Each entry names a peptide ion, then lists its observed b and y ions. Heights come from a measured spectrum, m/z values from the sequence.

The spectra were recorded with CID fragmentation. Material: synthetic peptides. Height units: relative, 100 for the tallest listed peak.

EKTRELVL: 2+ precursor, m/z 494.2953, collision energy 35
231.170 <24> = y2
258.145 <6> = b2
379.214 <3> = b6²⁺
428.748 <100> = b7²⁺
429.774 <24> = y7²⁺
515.294 <3> = b4
629.398 <6> = y5
644.336 <6> = b5
730.446 <38> = y6
757.420 <26> = b6
856.489 <18> = b7

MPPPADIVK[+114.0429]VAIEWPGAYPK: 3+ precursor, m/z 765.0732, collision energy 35
229.101 <4> = b2
244.166 <7> = y2
316.674 <2> = y6²⁺
326.153 <6> = b3
407.229 <9> = y3
409.713 <2> = y7²⁺
423.206 <1> = b4
474.235 <2> = y8²⁺
478.266 <8> = y4
494.243 <11> = b5
530.777 <4> = y9²⁺
532.284 <4> = b9²⁺
535.287 <7> = y5
566.295 <7> = y10²⁺
581.818 <2> = b10²⁺
609.270 <6> = b6
615.830 <21> = y11²⁺
617.337 <12> = b11²⁺
632.340 <56> = y6
673.879 <15> = b12²⁺
722.354 <38> = b7
736.898 <12> = y12²⁺
738.400 <33> = b13²⁺
786.433 <5> = y13²⁺
818.420 <59> = y7
821.423 <47> = b8
831.440 <11> = b14²⁺
842.975 <7> = y14²⁺
879.966 <5> = b15²⁺
900.488 <4> = y15²⁺
908.477 <4> = b16²⁺
936.007 <6> = y16²⁺
943.995 <7> = b17²⁺
947.462 <53> = y8
984.533 <22> = y17²⁺
1025.527 <41> = b18²⁺
1033.059 <100> = y18²⁺
1060.546 <35> = y9
1063.560 <5> = b9
1074.053 <5> = b19²⁺
1081.586 <35> = y19²⁺
1131.583 <21> = y10
1162.629 <4> = b10
1230.652 <6> = y11
1233.666 <2> = b11

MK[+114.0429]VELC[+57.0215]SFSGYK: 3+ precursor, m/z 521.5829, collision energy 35
187.596 <2> = b2²⁺
227.618 <33> = y4²⁺
301.153 <4> = y5²⁺
301.652 <1> = b4²⁺
310.176 <3> = y2
344.669 <33> = y6²⁺
358.194 <32> = b5²⁺
367.198 <16> = y3
374.186 <17> = b2
424.684 <49> = y7²⁺
438.209 <77> = b6²⁺
454.230 <29> = y4
473.254 <10> = b3
481.725 <30> = b7²⁺
545.747 <4> = y9²⁺
555.260 <29> = b8²⁺
595.282 <28> = y10²⁺
598.776 <12> = b9²⁺
601.298 <32> = y5
602.297 <30> = b4
627.286 <3> = b10²⁺
688.330 <100> = y6
708.818 <12> = b11²⁺
715.381 <28> = b5
716.350 <24> = y11²⁺
848.361 <16> = y7
875.411 <6> = b6
961.445 <2> = y8
962.443 <2> = b7

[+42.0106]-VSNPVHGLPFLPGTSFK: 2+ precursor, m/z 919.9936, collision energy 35
343.161 <5> = b3
381.213 <5> = y3
440.214 <11> = b4
472.253 <5> = b9²⁺
482.261 <3> = y4
539.282 <12> = y5
602.330 <1> = b11²⁺
636.335 <91> = y6
650.856 <16> = y12²⁺
676.341 <26> = b6
700.390 <2> = y13²⁺
733.363 <23> = b7
749.419 <39> = y7
773.407 <2> = b15²⁺
805.938 <6> = y15²⁺
846.447 <80> = b8
846.941 <28> = b16²⁺
849.454 <17> = y16²⁺
896.488 <5> = y8
943.500 <2> = b9
993.540 <100> = y9
1090.568 <18> = b10
1106.625 <12> = y10
1163.646 <64> = y11
1203.652 <67> = b11
1300.705 <33> = y12
1357.726 <2> = b13
1399.773 <3> = y13
1458.774 <2> = b14
1496.826 <8> = y14
1545.806 <2> = b15
1692.874 <3> = b16

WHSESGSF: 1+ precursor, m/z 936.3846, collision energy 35
310.140 <1> = y3
324.146 <52> = b2
397.172 <8> = y4
411.178 <13> = b3
526.214 <2> = y5
540.220 <21> = b4
613.246 <45> = y6
627.252 <28> = b5
684.274 <40> = b6
750.305 <35> = y7
771.306 <100> = b7